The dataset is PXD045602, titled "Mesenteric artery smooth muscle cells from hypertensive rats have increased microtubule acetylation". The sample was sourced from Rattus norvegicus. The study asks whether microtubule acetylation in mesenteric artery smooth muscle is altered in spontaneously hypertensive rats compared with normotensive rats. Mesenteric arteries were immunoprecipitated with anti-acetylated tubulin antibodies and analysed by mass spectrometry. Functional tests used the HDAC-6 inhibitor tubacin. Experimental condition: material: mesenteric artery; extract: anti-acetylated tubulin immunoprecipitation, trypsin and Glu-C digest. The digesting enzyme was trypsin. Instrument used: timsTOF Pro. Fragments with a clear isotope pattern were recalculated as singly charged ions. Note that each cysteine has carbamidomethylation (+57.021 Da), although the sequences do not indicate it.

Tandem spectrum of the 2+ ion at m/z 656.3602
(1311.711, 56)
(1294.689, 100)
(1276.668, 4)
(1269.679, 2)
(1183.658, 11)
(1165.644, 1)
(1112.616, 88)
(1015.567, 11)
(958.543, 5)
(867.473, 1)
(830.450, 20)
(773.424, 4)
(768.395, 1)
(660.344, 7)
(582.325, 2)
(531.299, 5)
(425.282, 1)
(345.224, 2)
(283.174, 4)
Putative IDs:
#1 QAPGKGLEWVAR - 0.99
Modifications: none; Molecular formula: C59H94N18O16; Backbone bonds with an ion: 9 of 11; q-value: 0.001; Neutral mass: 1310.706 Da; Order not shown by the fragments: V10-R12
Fragment annotation:
mz,ion
283.174,internal PGK
345.224,y(3)
531.299,y(4)
582.325,internal PGKGLE
660.344,y(5)
773.424,y(6)
830.450,y(7)
958.543,y(8)
1015.567,y(9)
1112.616,y(10)
1165.644,y(11)-H2O
1183.658,y(11)
1311.711,parent